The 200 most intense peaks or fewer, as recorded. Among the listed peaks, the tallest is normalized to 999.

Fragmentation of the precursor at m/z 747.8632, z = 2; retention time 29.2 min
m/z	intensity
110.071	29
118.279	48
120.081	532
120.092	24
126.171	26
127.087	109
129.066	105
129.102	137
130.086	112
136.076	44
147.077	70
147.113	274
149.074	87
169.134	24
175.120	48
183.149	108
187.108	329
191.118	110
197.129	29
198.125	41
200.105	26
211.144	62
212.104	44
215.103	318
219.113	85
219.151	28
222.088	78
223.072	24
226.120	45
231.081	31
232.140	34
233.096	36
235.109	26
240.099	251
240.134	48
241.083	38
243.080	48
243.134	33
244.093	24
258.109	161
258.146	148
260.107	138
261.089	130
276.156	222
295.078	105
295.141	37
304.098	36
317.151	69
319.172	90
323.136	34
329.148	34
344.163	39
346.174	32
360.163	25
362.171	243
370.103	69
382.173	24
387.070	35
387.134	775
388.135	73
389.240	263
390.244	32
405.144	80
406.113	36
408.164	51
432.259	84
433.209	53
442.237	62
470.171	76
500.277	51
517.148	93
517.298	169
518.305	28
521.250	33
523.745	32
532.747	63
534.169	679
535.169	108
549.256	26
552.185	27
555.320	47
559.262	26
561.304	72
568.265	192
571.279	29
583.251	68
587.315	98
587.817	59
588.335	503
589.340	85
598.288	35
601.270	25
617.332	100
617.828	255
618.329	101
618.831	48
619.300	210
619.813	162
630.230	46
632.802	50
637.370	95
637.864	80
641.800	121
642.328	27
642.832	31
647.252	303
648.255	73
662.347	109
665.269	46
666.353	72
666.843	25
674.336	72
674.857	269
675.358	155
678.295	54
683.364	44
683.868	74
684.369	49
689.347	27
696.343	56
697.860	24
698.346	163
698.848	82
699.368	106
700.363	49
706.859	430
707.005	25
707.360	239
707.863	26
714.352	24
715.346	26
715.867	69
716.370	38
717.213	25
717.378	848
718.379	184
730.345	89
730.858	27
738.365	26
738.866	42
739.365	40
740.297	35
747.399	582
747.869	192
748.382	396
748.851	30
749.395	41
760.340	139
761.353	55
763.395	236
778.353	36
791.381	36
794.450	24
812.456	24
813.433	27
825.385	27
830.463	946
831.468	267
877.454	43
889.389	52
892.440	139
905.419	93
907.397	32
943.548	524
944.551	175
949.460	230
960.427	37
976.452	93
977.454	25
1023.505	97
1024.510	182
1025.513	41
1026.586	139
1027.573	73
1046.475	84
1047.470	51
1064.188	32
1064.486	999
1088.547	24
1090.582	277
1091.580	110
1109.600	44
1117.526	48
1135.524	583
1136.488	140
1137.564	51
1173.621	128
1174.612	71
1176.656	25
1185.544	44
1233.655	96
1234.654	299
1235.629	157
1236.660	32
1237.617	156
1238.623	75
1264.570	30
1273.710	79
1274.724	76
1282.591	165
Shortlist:
  EQM[Oxidation]M[Oxidation]LLEAQLEK	confident, 99%
PTMs: oxidation on M3 and oxidation on M4 | Elemental formula: C62H107N15O23S2 | Calculated mass: 1493.7106 Da | Precursor error: +0.9 ppm | Share of listed intensity explained: 40% | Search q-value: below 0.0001
Labelled peaks: 830.463 y7, 717.378 y6, 387.134 b3-H2O, 534.169 b4-H2O, 943.548 y8, 588.335 y5, 647.252 b5-H2O, 1090.582 y9, 147.113 y1, 831.468 y7+i, 389.240 y3, 240.099 b2-H2O, 276.156 y2, 718.379 y6+i, 944.551 y8+i, 517.298 y4, 258.109 b2, 1237.617 y10, 258.146 y2-H2O, 760.340 b6-H2O, 1026.586 y9-CH4SO, 129.102 y1-H2O, 1173.621 y10-CH4SO, 130.086 y1-NH3, 1091.580 y9+i, 535.169 b4-H2O+i, 699.368 y6-H2O, 295.078 int. M[Oxidation]M[Oxidation], 589.340 y5+i, 405.144 b3, 1238.623 y10+i, 388.135 b3-H2O+i, 648.255 b5-H2O+i, 674.336 y11-H2O^2, 715.867 p-CH4SO^2, 889.389 b7-H2O, 408.164 int. M[Oxidation]M[Oxidation]L, 500.277 y4-NH3, 665.269 b5, 241.083 b2-NH3, 716.370 p-CH4SO^2+i, 778.353 b6, 329.148 int. EAQ, 243.134 int. LE, 521.250 int. M[Oxidation]M[Oxidation]LL, 907.397 b7, 390.244 y3+i, 518.305 y4+i, 813.433 y7-NH3, 552.185 b4, 200.105 int. AQ, 601.270 b5-CH4SO, 714.352 b6-CH4SO, 812.456 y7-H2O

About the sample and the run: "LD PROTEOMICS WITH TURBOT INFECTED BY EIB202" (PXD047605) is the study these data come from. The biological material was derived from Scophthalmus maximus. Sample conditions: material: liver lipid droplets; time: 48 hours post-injection; treatment: PBS injection (control). The digestion used trypsin. The instrument was Q Exactive HF, and the fragmentation method was HCD.